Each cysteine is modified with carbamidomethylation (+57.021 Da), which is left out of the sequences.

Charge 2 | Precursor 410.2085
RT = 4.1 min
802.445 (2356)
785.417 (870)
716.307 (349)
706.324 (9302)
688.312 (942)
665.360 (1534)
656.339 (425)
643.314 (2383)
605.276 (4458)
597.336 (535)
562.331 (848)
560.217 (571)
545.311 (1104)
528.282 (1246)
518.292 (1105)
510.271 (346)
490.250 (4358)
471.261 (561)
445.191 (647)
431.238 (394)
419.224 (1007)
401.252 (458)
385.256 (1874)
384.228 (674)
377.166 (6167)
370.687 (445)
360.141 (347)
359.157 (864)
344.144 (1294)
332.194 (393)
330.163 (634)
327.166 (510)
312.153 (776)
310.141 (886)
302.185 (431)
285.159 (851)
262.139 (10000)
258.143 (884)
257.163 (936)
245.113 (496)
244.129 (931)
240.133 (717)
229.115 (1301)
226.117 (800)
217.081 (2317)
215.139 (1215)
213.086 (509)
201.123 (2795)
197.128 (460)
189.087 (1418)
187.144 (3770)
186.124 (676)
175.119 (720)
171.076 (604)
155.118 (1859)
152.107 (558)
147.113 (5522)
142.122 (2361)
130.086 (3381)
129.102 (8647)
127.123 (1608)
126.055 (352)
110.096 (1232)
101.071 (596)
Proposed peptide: LSEVDEK (0.20) / ISEDDIK (0.15) / LSEDDLK (0.15) / ISEDDLK (0.15)
Neutral mass: 818.402 Da
Fragment assignments, assuming the first:
y1-H2O: 129.102
y1-NH3: 130.086
y1: 147.113
b2: 201.123
y2-H2O: 258.143
b3-H2O: 312.153
b3: 330.163
int(EVD): 344.144
y4: 490.250
y6-H2O: 688.312
y6: 706.324

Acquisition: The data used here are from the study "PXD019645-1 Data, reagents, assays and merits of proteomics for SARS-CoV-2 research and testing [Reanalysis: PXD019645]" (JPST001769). Cell line proteomes, likely fractionated for deep coverage and in part stable isotope labelled; LC-MS/MS on Orbitrap Fusion Lumos; reprocessed with MaxQuant. For digestion, trypsin was used. Note that the instrument was Orbitrap Fusion Lumos.